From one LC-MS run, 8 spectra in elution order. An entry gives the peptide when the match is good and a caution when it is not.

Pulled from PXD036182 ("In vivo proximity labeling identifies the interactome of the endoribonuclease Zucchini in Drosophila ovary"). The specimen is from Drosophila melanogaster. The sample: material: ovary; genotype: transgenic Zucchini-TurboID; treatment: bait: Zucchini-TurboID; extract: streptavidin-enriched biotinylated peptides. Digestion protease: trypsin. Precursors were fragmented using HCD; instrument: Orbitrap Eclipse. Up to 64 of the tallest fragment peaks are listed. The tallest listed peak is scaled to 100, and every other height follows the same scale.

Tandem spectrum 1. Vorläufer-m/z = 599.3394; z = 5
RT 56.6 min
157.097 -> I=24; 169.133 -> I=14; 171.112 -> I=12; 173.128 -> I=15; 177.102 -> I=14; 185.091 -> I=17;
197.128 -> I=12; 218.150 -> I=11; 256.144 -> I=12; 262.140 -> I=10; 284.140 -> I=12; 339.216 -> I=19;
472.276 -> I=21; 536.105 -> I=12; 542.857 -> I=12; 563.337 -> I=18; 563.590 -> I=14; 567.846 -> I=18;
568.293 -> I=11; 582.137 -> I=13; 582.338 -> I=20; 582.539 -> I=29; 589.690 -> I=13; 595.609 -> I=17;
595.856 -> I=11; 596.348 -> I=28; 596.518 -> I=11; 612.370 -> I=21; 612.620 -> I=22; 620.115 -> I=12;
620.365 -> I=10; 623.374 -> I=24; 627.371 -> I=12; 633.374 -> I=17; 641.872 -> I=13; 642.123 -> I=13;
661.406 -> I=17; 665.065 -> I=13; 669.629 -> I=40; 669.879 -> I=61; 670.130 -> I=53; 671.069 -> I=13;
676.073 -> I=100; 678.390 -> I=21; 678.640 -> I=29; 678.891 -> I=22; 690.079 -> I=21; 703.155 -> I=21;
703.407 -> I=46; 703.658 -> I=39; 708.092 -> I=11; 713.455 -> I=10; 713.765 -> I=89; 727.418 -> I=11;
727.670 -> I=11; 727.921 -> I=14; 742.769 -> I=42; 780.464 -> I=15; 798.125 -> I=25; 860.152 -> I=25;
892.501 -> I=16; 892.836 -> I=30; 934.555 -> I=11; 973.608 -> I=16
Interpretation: IGFPWSEIRNISFSEKKFIIKPIDK
Estimated confidence: 0.90
Chemical formula: C143H222N34O36; Intensity explained: 12%
Fragment ions: 171.112 b2; 262.140 y2; 472.276 y4; 713.455 y6; 798.125 y20^3; 860.152 y21^3; 892.501 y22^3; 892.836 y22^3+i; 973.608 y8

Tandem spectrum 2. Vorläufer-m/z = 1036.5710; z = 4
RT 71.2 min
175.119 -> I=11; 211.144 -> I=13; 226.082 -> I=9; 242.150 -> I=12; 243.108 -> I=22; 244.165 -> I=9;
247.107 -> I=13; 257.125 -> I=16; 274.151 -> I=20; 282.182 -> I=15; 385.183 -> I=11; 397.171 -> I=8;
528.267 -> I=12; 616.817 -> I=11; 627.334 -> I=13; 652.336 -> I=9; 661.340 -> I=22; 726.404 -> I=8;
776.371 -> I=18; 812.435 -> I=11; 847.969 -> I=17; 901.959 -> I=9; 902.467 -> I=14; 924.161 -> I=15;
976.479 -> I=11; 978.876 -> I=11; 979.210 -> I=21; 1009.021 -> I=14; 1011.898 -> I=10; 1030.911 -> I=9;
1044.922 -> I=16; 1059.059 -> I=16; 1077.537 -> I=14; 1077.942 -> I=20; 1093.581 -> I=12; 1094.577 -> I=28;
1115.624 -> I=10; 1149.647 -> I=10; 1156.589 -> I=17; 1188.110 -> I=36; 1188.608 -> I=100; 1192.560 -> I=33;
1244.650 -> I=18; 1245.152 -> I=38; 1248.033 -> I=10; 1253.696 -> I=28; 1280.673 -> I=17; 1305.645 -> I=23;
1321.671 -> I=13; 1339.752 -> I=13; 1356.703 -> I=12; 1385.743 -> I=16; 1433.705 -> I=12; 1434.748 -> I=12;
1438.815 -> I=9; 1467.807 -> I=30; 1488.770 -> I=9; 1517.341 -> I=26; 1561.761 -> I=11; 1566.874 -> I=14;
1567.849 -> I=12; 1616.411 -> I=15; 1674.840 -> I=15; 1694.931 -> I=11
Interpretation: AANQPESTIVVVGTVTDDARLLVVPKLTVC(cam)ALHVTQTAR
Estimated confidence: 0.90
Chemical formula: C180H308N52O57S; Intensity explained: 30%; Protein's organism: Drosophila melanogaster
Fragment ions: 175.119 y1; 257.125 b3; 385.183 b4; 528.267 internal PESTI; 627.334 internal PESTIV; 812.435 y7; 847.969 y15^2; 978.876 y27^3; 979.210 y27^3+i; 1011.898 y28^3; 1044.922 y29^3; 1077.942 y30^3; 1156.589 y10; 1253.696 y35^3; 1356.703 y12; 1467.807 y27^2; 1517.341 y28^2; 1566.874 y29^2; 1616.411 y30^2; 1694.931 y15

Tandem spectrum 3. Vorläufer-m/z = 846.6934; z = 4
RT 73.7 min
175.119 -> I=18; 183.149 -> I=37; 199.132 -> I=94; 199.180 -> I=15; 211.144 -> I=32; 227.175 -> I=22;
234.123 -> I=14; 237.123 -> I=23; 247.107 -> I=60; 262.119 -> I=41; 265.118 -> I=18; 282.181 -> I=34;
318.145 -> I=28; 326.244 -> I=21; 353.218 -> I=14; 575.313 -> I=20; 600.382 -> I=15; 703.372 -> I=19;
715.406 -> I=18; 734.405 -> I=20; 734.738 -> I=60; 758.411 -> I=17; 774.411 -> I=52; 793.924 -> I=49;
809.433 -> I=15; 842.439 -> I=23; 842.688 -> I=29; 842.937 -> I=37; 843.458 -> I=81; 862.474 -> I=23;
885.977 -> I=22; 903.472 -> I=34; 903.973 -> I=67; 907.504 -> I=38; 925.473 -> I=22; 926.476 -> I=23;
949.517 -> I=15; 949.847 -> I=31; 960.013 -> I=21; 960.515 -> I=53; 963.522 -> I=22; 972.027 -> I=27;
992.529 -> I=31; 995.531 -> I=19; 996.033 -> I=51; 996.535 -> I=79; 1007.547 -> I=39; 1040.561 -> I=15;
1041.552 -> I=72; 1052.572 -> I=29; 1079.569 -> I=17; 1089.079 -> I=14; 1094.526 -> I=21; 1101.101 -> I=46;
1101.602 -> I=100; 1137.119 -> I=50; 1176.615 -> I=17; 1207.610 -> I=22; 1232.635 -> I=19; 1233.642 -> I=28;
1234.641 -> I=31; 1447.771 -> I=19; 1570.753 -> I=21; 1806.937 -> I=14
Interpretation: FNFETGRIELYAEKVAARGLC(cam)AIAQAESLR
Estimated confidence: 0.99
Chemical formula: C149H239N43O45S; Intensity explained: 37%
Fragment ions: 175.119 y1; 234.123 a2; 262.119 b2; 575.313 y5; 703.372 y6; 758.411 y14^2; 774.411 y7; 793.924 y15^2; 842.439 precursor-NH3^4; 842.688 precursor-NH3^4+i; 842.937 precursor-NH3^4+2i; 843.458 y16^2; 907.504 y17^2; 949.517 y26^3; 949.847 y26^3+i; 963.522 y18-NH3^2; 972.027 y18^2; 992.529 y27^3; 1007.547 y19^2; 1041.552 y28^3; 1079.569 y29^3; 1089.079 y20^2; 1094.526 b9; 1207.610 b10; 1570.753 b13

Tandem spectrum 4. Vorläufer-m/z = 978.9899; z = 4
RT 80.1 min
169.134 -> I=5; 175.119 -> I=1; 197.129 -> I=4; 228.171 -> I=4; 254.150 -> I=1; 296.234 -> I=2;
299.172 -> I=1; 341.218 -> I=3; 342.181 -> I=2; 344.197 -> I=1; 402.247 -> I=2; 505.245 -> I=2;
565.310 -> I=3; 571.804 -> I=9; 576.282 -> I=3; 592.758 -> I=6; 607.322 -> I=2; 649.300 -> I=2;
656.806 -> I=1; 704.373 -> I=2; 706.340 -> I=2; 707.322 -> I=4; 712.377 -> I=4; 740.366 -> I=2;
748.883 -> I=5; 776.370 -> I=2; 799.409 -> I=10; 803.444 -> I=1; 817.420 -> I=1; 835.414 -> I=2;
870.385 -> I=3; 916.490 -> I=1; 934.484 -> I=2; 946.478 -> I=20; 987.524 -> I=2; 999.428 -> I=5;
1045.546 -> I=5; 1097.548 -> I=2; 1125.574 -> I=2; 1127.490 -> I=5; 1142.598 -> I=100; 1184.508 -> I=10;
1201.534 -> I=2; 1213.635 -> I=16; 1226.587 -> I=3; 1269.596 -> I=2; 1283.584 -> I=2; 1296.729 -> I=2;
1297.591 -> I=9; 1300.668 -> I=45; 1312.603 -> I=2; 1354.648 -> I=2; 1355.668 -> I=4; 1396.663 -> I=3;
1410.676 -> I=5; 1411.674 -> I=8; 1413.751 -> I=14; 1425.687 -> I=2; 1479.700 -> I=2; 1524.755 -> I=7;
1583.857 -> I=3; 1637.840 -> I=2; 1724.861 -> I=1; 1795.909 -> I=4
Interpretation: YFPSQGFPSYYYPFLNQPGYLSPLVAVQFNSPPK
Estimated confidence: 0.60
Fragment ions: 341.218 y3; 799.409 y7-H2O; 817.420 y7; 916.490 y8; 987.524 y9; 1296.729 y12
Probably co-isolated: VKPPFYAMYEQGLISAPVFSFYLNR/3 at m/z 979.84, with 175.119 y1; 228.171 b2; 402.247 y3; 565.310 y4; 712.377 y5; 803.444 b7; 934.484 b8; 946.478 y7; 1045.546 y8; 1097.548 b9; 1142.598 y9; 1213.635 y10; 1226.587 b10; 1300.668 y11; 1354.648 b11; 1411.674 b12; 1413.751 y12; 1524.755 b13; 1583.857 y14; 1637.840 b14; 1724.861 b15; 1795.909 b16

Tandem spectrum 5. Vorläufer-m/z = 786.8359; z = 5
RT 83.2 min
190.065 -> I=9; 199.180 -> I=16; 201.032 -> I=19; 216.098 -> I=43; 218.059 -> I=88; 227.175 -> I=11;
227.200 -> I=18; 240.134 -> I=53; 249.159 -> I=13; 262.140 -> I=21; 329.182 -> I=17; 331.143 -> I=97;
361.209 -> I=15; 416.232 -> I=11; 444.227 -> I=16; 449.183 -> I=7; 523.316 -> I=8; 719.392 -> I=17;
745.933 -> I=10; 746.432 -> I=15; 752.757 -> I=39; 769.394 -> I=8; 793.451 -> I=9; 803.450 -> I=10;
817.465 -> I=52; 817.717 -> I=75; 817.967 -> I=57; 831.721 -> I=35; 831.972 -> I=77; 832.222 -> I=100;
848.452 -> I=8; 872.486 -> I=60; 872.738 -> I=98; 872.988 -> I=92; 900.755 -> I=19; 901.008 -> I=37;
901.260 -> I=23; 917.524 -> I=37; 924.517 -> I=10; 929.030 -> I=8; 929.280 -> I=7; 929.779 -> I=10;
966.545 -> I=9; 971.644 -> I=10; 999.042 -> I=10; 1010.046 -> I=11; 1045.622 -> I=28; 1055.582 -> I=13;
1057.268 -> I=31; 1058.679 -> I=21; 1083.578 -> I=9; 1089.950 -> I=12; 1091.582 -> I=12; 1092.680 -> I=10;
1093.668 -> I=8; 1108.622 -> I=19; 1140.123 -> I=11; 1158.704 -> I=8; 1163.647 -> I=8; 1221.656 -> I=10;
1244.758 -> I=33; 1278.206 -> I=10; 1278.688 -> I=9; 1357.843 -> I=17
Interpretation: GC(cam)LLYGPPGTGKTLLARAVASQLDANFLKVVSSAIVDK
Estimated confidence: 0.90
Chemical formula: C176H293N47O52S; Intensity explained: 30%
Fragment ions: 190.065 a2; 216.098 internal GTG; 218.059 b2; 262.140 y2; 329.182 internal SQL; 331.143 b3; 361.209 y3; 416.232 a4; 444.227 b4; 523.316 y10^2; 719.392 y7; 745.933 y14^2; 746.432 y14^2+i; 803.450 y15^2; 917.524 y9; 999.042 b20^2; 1045.622 y10; 1057.268 y31^3; 1108.622 y33^3; 1158.704 y11

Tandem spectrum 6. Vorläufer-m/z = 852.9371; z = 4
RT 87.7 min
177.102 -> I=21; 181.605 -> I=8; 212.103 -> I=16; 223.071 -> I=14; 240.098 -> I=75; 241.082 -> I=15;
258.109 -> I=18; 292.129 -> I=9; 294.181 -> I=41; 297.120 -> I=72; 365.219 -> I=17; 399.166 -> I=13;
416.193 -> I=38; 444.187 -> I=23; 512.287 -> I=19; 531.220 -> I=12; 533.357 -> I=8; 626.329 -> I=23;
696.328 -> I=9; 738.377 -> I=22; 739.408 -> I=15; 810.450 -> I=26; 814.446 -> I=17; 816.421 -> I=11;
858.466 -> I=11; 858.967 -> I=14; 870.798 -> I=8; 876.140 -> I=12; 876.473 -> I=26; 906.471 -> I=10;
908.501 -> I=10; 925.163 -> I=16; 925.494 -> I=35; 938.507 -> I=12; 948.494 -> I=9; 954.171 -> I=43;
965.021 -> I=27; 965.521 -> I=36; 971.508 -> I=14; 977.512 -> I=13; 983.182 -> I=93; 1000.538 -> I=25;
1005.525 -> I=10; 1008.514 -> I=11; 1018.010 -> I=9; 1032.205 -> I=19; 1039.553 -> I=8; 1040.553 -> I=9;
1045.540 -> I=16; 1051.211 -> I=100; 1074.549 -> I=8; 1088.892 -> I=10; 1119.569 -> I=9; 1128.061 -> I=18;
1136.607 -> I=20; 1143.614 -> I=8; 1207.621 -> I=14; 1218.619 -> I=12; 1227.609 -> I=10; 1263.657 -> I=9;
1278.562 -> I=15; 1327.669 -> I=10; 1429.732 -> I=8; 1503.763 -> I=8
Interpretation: EQGFSSFWRGNLANVIRYFPTQALNFAFK
Estimated confidence: 0.99
Chemical formula: C161H230N42O41; Intensity explained: 71%
Fragment ions: 240.098 b2-H2O; 241.082 b2-NH3; 258.109 b2; 292.129 internal GFS; 294.181 y2; 297.120 b3-H2O; 365.219 y3; 444.187 b4-H2O; 512.287 y4; 531.220 b5-H2O; 626.329 y5; 696.328 b12-H2O^2; 739.408 y6; 810.450 y7; 858.466 y14^2; 858.967 y14^2+i; 876.140 y22^3; 876.473 y22^3+i; 925.163 y23^3; 925.494 y23^3+i; 938.507 y8; 954.171 y24^3; 965.021 y16^2; 965.521 y16^2+i; 983.182 y25^3; 1000.538 y17^2; 1032.205 y26^3; 1039.553 y9; 1040.553 y9+i; 1051.211 y27^3; 1128.061 b19-H2O^2; 1136.607 y10; 1227.609 b21-NH3^2; 1278.562 b11-H2O

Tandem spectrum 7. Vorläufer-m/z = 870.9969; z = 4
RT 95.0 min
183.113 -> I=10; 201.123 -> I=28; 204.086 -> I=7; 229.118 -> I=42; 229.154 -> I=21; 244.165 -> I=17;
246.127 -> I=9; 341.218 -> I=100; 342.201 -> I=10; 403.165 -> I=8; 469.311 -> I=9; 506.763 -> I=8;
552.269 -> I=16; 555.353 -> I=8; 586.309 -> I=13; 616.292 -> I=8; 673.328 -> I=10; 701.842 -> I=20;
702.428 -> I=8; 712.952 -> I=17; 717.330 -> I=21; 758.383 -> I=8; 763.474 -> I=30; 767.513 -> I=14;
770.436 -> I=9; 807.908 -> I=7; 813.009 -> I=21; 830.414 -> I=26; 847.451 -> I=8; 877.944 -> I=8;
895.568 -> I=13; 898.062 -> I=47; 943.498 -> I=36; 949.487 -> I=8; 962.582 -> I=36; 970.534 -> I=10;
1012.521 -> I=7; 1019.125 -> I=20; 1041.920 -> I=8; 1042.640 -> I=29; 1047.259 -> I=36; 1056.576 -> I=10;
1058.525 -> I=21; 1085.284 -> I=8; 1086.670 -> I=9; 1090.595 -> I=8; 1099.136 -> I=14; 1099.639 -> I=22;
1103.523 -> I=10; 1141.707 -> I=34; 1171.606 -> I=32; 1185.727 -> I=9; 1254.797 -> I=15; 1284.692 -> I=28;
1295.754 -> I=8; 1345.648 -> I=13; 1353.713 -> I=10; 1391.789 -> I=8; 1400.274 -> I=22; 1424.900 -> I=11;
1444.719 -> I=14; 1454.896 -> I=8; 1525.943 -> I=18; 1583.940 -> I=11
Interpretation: IDIPANRYDLLC(cam)LEGLVTGLLVFQGKLKPPK
Estimated confidence: 0.99
Chemical formula: C161H266N40O43S; Intensity explained: 68%; Protein's organism: Drosophila melanogaster
Fragment ions: 201.123 a2; 229.118 b2; 244.165 y2; 341.218 y3; 342.201 b3; 403.165 internal C(cam)LE; 469.311 y4; 586.309 b10^2; 712.952 y13^2; 717.330 internal PANRYD; 763.474 y14^2; 767.513 y7; 813.009 y15^2; 895.568 y8; 898.062 y17^2; 943.498 b8; 962.582 y18^2; 1019.125 y19^2; 1042.640 y9; 1047.259 y28^3; 1058.525 b9; 1099.136 y20^2; 1099.639 y20^2+i; 1141.707 y10; 1171.606 b10; 1254.797 y11; 1284.692 b11; 1424.900 y13; 1444.719 b12; 1525.943 y14

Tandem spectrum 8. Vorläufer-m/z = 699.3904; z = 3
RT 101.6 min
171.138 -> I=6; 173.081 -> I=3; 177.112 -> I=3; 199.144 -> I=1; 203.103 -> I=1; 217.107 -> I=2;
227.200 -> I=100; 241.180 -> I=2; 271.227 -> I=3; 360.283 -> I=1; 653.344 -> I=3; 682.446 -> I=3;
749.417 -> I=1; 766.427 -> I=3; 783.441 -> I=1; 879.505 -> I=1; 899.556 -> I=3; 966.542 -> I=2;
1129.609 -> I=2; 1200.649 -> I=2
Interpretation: VVVTGAAGQIAYSLLYMIAR
Estimated confidence: 0.90
Chemical formula: C96H158N24O26S; Intensity explained: 11%; Protein's organism: Drosophila melanogaster
Fragment ions: 199.144 b2; 653.344 y5; 766.427 y6; 783.441 b9; 879.505 y7; 966.542 y8; 1129.609 y9; 1200.649 y10